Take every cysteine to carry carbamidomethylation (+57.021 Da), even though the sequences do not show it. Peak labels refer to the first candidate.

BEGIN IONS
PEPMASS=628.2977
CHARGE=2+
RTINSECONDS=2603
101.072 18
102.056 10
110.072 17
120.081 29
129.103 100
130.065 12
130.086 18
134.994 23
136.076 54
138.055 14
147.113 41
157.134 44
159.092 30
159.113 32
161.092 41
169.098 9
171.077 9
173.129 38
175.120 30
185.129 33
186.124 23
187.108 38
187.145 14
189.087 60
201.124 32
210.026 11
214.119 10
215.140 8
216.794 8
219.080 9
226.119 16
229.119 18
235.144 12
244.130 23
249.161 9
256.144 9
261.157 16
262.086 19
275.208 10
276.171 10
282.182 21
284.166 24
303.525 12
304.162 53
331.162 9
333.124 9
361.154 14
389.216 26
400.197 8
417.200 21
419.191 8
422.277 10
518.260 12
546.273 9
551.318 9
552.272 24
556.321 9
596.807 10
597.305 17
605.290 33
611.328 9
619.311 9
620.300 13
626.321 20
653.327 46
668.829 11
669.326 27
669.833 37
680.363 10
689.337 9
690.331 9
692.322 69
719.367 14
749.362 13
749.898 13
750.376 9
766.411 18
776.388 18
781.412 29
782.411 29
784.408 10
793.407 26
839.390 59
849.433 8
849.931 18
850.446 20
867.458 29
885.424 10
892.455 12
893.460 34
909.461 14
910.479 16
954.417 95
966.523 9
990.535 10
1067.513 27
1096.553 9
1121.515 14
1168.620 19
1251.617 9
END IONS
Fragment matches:
102.056 → E immonium
120.081 → F immonium
161.092 → a2
171.077 → b2-H2O
175.120 → y1
189.087 → b2
304.162 → y2
417.200 → b4
419.191 → y3
518.260 → y4
605.290 → y5
692.322 → y6
839.390 → y7
954.417 → y8
1067.513 → y9
Top candidate: TSIDFSSVDER (high, 99%)
Modifications: none; Molecular formula: C52H82N14O22; Theoretical neutral mass: 1254.5728 Da; Mass error: +6.4 ppm; Explained intensity: 26%; Cleavages seen: 9 of 10; Order not fixed by the main ion series: T1-S2

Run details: Source organism: Cohnella sp. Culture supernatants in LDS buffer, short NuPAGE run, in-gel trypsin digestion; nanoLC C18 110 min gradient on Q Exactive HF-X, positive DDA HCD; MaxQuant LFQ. enzyme=trypsin. Fragmentation was done with HCD.